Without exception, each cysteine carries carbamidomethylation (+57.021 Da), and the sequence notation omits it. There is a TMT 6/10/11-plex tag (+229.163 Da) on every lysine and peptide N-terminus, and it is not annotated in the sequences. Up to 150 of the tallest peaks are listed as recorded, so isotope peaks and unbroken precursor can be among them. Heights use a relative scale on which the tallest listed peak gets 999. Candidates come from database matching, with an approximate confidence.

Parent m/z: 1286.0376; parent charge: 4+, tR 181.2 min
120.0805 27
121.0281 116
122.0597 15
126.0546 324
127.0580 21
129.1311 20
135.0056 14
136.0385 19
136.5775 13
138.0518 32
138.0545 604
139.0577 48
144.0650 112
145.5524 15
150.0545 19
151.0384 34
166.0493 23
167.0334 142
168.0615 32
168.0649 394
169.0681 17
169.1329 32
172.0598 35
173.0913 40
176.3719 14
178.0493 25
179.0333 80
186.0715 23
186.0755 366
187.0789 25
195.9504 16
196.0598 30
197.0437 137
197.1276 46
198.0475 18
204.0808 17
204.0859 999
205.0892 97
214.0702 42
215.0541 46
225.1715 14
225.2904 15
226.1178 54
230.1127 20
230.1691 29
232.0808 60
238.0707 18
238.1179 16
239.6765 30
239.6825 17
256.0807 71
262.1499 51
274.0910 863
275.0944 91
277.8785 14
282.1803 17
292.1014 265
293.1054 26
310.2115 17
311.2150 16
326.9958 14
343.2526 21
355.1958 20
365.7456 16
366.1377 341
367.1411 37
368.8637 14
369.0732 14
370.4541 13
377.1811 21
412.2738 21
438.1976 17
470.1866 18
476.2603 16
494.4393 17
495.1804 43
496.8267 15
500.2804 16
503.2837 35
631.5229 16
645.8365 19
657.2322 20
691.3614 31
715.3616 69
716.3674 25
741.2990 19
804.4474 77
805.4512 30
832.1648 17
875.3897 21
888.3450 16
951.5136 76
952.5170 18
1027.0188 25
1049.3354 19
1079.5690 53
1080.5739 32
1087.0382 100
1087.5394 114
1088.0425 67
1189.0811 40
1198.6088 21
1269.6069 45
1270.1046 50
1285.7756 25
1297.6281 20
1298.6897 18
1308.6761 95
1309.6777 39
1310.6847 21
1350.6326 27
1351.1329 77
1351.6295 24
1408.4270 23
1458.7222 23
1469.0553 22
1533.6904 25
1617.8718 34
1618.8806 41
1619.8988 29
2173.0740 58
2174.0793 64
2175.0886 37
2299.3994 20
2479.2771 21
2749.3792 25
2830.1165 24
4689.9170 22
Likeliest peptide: LCPDCPLLAPLNDSR with an N-glycan of about 3171 Da, composition not settled - high
Observed mass: 5140.121 Da
Peak assignments: 129.1311 reporter ion, 138.0545 HexNAc fragment, 139.0577 HexNAc fragment+i, 144.0650 HexNAc fragment, 168.0649 HexNAc-2H2O, 169.0681 HexNAc-2H2O+i, 186.0755 HexNAc-H2O, 187.0789 HexNAc-H2O+i, 204.0859 HexNAc, 205.0892 HexNAc+i, 230.1691 tag ion, 262.1499 y2, 274.0910 NeuAc-H2O, 275.0944 NeuAc-H2O+i, 282.1803 int LAP, 292.1014 NeuAc, 293.1054 NeuAc+i, 343.2526 b1, 366.1377 HexHexNAc, 367.1411 HexHexNAc+i, 377.1811 y3, 503.2837 b2, 657.2322 HexHexNAcNeuAc, 715.3616 b4, 716.3674 b4+i, 875.3897 b5, 1087.0382 Y1^2, 1087.5394 Y1^2+i, 1088.0425 Y1^2+2i, 1198.6088 b8, 1269.6069 Y3^2, 1270.1046 Y3^2+i, 1350.6326 Y4^2, 1351.1329 Y4^2+i, 1351.6295 Y4^2+2i, 2173.0740 Y1, 2174.0793 Y1+i, 2175.0886 Y1+2i

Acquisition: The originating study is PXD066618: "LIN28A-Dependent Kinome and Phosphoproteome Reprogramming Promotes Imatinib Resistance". The sample under study is from Homo sapiens. Experimental condition: material: cells; medium: IMDM with GlutaMAX and 10% fetal bovine serum; extract: pSer/pThr phosphopeptides (Ti4+-IMAC). Protease for the digest: trypsin. Instrument = Q Exactive Plus; fragmentation = HCD.